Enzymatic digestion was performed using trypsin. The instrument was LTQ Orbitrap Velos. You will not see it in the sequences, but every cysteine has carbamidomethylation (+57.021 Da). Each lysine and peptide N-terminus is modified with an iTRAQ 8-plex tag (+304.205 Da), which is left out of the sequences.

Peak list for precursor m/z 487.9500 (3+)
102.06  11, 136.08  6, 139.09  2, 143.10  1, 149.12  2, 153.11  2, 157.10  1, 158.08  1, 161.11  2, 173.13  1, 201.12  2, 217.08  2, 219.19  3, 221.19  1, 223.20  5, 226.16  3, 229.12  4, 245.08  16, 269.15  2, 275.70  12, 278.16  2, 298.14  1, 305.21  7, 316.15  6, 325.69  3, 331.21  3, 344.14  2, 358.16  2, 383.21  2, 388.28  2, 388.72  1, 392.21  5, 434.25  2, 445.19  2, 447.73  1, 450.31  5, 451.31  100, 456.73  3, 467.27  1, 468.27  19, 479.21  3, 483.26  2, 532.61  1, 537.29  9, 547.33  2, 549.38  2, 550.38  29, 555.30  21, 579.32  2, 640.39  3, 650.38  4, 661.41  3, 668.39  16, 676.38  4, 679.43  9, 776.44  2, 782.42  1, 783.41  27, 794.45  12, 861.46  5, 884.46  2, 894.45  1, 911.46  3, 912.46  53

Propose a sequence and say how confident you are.
YSLN[Deamidated]EVK [99%]

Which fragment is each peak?
102.06: immonium E, 136.08: immonium Y, 173.13: int(SL-CO), 201.12: int(SL), 217.08: int(N[Deamidated]E-CO), 226.16: y(1)^2, 229.12: int(LN[Deamidated]), 245.08: int(N[Deamidated]E), 275.70: y(2)^2, 298.14: int(SLN[Deamidated]-H2O), 316.15: int(SLN[Deamidated]), 331.21: y(3)-H2O^2, 344.14: int(N[Deamidated]EV), 358.16: int(LN[Deamidated]E), 388.72: y(4)-H2O^2, 445.19: int(SLN[Deamidated]E), 451.31: y(1), 468.27: b(1), 537.29: b(2)-H2O, 550.38: y(2), 555.30: b(2), 640.39: a(3), 650.38: b(3)-H2O, 661.41: y(3)-H2O, 668.39: b(3), 679.43: y(3), 776.44: y(4)-H2O, 783.41: b(4), 794.45: y(4), 884.46: a(5), 894.45: b(5)-H2O, 912.46: b(5)

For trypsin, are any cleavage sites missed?
No site was missed.

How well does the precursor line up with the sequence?
Computed m/z 487.9518, giving -3.7 ppm error.

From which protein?
Chlorophyll a-b binding protein, chloroplastic (PTTT1_LOCUS20310, A0A8J9X215), residues 131 to 137.

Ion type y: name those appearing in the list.
y1, y2, y3 and y4.